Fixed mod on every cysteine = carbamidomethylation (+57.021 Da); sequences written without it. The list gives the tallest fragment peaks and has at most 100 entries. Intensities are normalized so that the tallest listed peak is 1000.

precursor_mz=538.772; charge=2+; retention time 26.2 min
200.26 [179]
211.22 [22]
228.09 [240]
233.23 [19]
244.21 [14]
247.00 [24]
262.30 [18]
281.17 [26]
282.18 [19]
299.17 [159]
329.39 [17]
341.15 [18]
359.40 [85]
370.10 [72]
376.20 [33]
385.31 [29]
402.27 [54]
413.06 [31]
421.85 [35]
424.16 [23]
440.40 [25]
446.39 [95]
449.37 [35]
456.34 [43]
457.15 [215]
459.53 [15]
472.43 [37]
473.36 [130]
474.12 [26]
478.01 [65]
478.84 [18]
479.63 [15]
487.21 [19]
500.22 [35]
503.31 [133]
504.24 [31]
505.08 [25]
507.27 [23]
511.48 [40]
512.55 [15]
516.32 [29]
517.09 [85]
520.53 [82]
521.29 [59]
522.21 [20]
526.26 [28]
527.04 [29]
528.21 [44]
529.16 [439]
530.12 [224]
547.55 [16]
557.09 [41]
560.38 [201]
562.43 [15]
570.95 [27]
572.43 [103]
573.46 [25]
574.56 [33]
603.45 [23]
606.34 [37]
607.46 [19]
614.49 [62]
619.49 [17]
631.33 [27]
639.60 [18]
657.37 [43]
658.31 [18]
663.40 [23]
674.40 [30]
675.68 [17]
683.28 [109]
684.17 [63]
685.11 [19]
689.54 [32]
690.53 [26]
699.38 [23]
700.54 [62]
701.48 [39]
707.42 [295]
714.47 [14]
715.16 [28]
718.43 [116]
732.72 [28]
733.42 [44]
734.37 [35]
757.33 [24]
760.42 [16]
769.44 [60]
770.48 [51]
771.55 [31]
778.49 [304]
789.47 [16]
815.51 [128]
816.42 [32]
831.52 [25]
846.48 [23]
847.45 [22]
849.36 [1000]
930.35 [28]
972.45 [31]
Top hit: NIAAFGGSPDK [0.99]
Cleavages seen: 8 of 10; Order not shown by the fragments: N1-I2, D10-K11
Ions assigned: a2 = 200.26 | b2-NH3 = 211.22 | b2 = 228.09 | b3 = 299.17 | y3 = 359.40 | y4 = 446.39 | y5 = 503.31 | y5 isotope = 504.24 | y6 = 560.38 | b7 = 631.33 | y7 = 707.42 | b8 = 718.43 | y8 = 778.49 | b9 = 815.51 | b9 isotope = 816.42 | y9-H2O = 831.52 | y9 = 849.36

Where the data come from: Source species: Verticillium longisporum. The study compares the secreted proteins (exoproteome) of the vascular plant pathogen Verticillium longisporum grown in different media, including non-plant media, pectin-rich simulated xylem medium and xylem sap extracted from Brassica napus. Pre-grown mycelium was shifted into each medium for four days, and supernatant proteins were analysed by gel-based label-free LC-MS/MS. Sample details: strain: Vl43; material: culture supernatant (exoproteome); medium: simulated xylem medium; time: 4 days in test medium after 4 days pre-culture. The sample was digested using trypsin. Fragmentation: CID; instrument: LTQ Orbitrap Velos. Low-resolution MS/MS; allow 0.5 m/z on fragment masses.